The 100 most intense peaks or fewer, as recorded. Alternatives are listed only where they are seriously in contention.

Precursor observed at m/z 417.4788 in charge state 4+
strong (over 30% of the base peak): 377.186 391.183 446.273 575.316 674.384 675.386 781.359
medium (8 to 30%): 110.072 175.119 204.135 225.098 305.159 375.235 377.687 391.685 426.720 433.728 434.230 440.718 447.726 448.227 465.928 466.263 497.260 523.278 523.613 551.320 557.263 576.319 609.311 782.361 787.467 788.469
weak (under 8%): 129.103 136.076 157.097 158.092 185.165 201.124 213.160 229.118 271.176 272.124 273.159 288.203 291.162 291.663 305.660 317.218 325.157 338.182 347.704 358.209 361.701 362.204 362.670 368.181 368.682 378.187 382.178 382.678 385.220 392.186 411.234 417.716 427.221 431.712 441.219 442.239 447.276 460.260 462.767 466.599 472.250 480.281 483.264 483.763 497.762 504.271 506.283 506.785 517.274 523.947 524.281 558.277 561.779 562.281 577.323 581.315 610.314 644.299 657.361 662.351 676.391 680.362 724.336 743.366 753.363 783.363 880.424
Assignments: 175.12 y1 | 288.20 y2 | 375.24 y3 | 446.27 y4 | 575.32 y5 | 674.38 y6 | 787.47 y7 | 462.77 y8 2+ | 506.28 y9 2+ | 465.93 y12 3+ | 504.27 y13 3+ | 523.28 y14 3+ | 157.10 b2 | 272.12 b3 | 743.37 b7 | 880.42 b8 | 440.72 b8 2+ | 497.26 b9 2+ | 158.09 y1-NH3 | 271.18 y2-NH3 | 358.21 y3-NH3 | 657.36 y6-NH3 | 431.71 b8-H2O 2+ | 129.10 a2 | 185.17 internal IV-CO | 201.12 internal SI | 213.16 internal IV | 225.10 internal SH | 229.12 internal DL | 338.18 internal SHI | 385.22 internal DLR | 442.24 internal GDLR | 472.25 internal LRN(+0.98)S | 110.07 H immonium | 441.22 b8 2+ iso1 | 447.28 y4 iso1 | 466.26 y12 3+ iso1 | 466.60 y12 3+ iso2 | 497.76 b9 2+ iso1 | 506.79 y9 2+ iso1 | 523.61 y14 3+ iso1 | 523.95 y14 3+ iso2 | 524.28 y14 3+ iso3 | 576.32 y5 iso1 | 577.32 y5 iso2 | 675.39 y6 iso1 | 676.39 y6 iso2 | 788.47 y7 iso1
Sequences that fit:
1) VGDLRN(+0.98)SHIVEASIR | almost certain, 99%
Mods: deamidation on N6
Calculated monoisotopic mass: 1665.8798 Da
Precursor error: +3.7 ppm
Matched intensity: 55%
Bond coverage: 12 of 14
Precursor neutral mass: 1665.886 Da
Order not fixed by the main ion series: L4-N6

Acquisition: Species sampled: Homo sapiens. The enzyme used for digestion was trypsin. Fragmentation used: HCD.